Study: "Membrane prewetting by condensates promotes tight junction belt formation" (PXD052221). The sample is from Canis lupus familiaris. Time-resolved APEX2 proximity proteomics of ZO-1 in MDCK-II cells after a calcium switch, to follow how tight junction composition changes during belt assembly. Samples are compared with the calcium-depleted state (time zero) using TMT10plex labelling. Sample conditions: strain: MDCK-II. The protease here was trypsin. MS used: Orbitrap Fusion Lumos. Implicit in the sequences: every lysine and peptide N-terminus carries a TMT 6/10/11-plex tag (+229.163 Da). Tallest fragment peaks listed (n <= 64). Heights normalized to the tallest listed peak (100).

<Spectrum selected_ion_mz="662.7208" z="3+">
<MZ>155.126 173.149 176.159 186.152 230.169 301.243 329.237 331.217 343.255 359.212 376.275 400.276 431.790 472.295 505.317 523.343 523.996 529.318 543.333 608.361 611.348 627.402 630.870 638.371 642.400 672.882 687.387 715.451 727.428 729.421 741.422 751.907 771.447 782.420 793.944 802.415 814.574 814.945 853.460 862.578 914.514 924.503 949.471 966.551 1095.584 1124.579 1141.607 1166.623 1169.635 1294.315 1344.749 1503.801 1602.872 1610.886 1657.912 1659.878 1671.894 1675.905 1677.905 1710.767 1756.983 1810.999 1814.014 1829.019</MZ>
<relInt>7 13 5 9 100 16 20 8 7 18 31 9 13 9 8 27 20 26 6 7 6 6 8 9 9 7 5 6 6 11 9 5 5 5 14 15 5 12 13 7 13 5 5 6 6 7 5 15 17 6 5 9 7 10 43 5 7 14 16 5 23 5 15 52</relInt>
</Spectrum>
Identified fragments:
  230.169 whole tag
  301.243 a1
  329.237 b1
  376.275 y1
  400.276 b2
  431.790 y3(2+)
  505.317 y2
  529.318 b3
  608.361 y6(2+)
  642.400 b4
  672.882 y7(2+)
  687.387 internal AEKE
  729.421 y8(2+)
  741.422 b9(2+)
  771.447 b5
  793.944 y9(2+)
  862.578 y3
  924.503 b6
  1124.579 b8
  1344.749 y7
  1610.886 b10
  1657.912 y10
Peptide candidates:
1) VAEIEH[Oxidation]AEKEK (prob. 90%)
Molecular formula: C79[13C]12H151N18[15N]3O27; Monoisotopic mass: 1985.1402 Da; Mass error: +0.2 ppm; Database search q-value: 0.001; From protein: T-complex protein 1 subunit beta (LOC100686930, A0A8C0QNN5); Protein's organism: Canis lupus; Precursor neutral mass: 1985.141 Da; Order not shown by the fragments: A7-E8